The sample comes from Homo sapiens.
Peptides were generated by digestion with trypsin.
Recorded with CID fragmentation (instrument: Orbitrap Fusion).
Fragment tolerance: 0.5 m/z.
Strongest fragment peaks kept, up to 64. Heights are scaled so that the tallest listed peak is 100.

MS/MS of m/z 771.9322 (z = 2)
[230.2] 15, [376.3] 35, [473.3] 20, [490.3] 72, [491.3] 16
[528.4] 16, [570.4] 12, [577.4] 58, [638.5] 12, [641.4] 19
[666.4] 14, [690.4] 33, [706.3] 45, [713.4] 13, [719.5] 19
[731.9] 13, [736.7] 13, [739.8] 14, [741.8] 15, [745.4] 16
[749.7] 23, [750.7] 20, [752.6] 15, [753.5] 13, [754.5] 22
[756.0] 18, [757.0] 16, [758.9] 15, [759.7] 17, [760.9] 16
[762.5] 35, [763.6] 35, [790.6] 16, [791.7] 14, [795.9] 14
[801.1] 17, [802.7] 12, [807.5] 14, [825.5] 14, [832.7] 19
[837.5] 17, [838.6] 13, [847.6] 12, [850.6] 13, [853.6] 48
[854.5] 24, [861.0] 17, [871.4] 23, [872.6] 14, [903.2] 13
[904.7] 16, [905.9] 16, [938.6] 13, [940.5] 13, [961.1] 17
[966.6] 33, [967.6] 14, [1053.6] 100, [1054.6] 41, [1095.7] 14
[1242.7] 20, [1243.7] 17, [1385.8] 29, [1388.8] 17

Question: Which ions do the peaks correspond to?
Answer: 376.3: y1; 490.3: y2; 706.3: y4; 853.6: y5; 966.6: y6; 1095.7: y7; 1242.7: y8; 577.4: b3; 690.4: b4; 837.5: b5; 938.6: b6; 1053.6: b7; 473.3: y2-NH3; 762.5: prec-H2O^2; 491.3: y2+i; 854.5: y5+i; 967.6: y6+i; 1054.6: b7+i; 1243.7: y8+i

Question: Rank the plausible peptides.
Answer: [TMT6plex]-AFEIFTDNK[TMT6plex] [99%]

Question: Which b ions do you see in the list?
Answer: b3, b4, b5, b6 and b7.

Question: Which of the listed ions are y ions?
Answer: y1, y2, y4, y5, y6, y7 and y8.